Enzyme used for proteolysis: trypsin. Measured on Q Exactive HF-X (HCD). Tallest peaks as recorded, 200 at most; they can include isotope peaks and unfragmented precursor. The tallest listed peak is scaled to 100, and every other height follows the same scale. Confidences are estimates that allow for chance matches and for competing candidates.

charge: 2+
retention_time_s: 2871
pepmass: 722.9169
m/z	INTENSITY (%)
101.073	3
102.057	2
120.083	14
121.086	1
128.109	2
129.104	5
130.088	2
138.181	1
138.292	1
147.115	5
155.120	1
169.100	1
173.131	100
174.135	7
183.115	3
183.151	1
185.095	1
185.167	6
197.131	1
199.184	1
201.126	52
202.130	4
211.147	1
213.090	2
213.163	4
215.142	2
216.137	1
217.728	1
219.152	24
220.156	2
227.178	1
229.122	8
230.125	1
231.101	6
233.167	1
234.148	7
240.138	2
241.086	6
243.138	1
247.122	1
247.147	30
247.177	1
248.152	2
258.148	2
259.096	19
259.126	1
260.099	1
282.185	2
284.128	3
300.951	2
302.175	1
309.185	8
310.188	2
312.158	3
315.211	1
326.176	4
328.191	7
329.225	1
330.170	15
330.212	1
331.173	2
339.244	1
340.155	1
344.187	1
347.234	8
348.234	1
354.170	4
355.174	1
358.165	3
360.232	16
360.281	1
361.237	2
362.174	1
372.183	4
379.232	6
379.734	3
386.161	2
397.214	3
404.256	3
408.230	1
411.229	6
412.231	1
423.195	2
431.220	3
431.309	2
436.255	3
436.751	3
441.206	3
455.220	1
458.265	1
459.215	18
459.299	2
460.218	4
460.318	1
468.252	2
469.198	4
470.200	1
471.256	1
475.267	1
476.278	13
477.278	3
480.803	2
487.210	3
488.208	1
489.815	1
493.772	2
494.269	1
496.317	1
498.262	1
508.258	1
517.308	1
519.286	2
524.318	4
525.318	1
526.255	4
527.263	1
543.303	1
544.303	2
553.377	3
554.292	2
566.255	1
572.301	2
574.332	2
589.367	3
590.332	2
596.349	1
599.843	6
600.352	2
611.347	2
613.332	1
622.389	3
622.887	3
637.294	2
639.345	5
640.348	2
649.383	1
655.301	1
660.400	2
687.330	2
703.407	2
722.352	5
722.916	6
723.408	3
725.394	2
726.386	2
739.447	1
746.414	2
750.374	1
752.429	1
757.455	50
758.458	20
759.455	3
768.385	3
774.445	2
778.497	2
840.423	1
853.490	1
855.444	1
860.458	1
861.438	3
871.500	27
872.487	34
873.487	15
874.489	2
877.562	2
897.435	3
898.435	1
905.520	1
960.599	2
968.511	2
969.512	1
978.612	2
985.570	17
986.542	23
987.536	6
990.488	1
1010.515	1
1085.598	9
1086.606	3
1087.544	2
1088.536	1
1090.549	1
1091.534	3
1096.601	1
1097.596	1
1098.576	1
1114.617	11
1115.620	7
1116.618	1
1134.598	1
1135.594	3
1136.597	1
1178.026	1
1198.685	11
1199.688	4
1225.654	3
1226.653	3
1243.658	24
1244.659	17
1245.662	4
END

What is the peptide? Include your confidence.
FVLVDPALADKEK, 0.99

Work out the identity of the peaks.
102.06: immonium E, 120.08: immonium F, 121.09: immonium F 13C, 129.10: y1-H2O, 130.09: y1-NH3, 147.12: y1, 219.15: a2, 220.16: a2 13C, 247.15: b2, 248.15: b2 13C, 258.15: y2-H2O, 282.19: int PAL, 284.13: int DPA, 312.16: int VDP, 328.19: int LVD, 360.23: b3, 361.24: b3 13C, 397.21: int DPAL, 404.26: y3, 431.31: a4, 436.26: y8^2, 459.30: b4, 468.25: int PALAD, 493.77: y9^2, 519.29: y4, 543.30: y10^2, 574.33: b5, 596.35: int PALADK, 599.84: y11^2, 649.38: y12^2, 703.41: y6, 722.92: p^2, 774.45: y7, 853.49: y8-H2O, 871.50: y8, 968.51: y9-H2O, 969.51: y9-H2O 13C, 1085.60: y10, 1086.61: y10 13C, 1198.69: y11, 1199.69: y11 13C
Likely co-fragmented peptide: KPITIPAGVTVTENGNDITVK (3+), giving 339.24: b3, 347.23: y3, 460.32: y4, 553.38: b5, 746.41: y7, 778.50: b8, 860.46: y8, 877.56: b9, 978.61: b10, 1090.55: y10